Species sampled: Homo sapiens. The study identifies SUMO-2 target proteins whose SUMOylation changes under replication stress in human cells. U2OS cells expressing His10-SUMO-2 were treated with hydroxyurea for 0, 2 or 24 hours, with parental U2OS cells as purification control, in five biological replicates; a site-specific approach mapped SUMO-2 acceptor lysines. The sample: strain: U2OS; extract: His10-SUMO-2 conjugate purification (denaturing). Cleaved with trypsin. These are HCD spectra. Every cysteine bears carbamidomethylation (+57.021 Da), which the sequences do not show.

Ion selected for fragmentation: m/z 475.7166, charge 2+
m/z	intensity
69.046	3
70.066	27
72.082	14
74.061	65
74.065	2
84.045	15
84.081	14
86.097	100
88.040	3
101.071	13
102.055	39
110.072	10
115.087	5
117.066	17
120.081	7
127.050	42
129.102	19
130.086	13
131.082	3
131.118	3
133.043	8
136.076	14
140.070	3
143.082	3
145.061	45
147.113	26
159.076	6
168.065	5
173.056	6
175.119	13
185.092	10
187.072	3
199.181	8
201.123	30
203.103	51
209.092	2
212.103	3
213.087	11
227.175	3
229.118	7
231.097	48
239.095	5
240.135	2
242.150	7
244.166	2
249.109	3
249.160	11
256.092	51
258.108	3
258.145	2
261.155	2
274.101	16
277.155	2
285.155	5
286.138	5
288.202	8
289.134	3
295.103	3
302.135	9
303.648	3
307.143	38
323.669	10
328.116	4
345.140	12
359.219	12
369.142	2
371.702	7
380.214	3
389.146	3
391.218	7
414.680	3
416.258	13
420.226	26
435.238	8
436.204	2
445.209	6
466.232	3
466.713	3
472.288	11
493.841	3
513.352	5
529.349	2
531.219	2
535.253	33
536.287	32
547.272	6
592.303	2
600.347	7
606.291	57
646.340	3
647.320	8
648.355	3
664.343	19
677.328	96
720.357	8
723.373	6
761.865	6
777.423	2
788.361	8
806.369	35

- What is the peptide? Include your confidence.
  [Carbamyl]-TEAADLCK
Probability correct: 99%

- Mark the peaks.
  74.06 -> imm(T) | 84.05 -> imm(E-H2O) | 84.08 -> imm(K-NH3) | 86.10 -> imm(L/I) | 88.04 -> imm(D) | 102.06 -> imm(E) | 115.09 -> internal-AA-CO | 117.07 -> a1 | 129.10 -> y1-H2O | 130.09 -> y1-NH3 | 133.04 -> imm(C(cam)) | 143.08 -> internal-AA | 145.06 -> b1 | 147.11 -> y1 | 159.08 -> internal-AD-CO | 187.07 -> internal-AD | 201.12 -> internal-DL-CO | 229.12 -> internal-DL | 256.09 -> b2-H2O | 258.11 -> internal-AAD | 274.10 -> b2 | 289.13 -> y2-H2O | 303.65 -> y5 2+ | 307.14 -> y2 | 345.14 -> b3 | 389.15 -> internal-DLC | 420.23 -> y3 | 466.71 -> precursor-H2O 2+ | 535.25 -> y4 | 606.29 -> y5 | 677.33 -> y6 | 788.36 -> y7-H2O | 806.37 -> y7

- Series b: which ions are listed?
  b1, b2 and b3.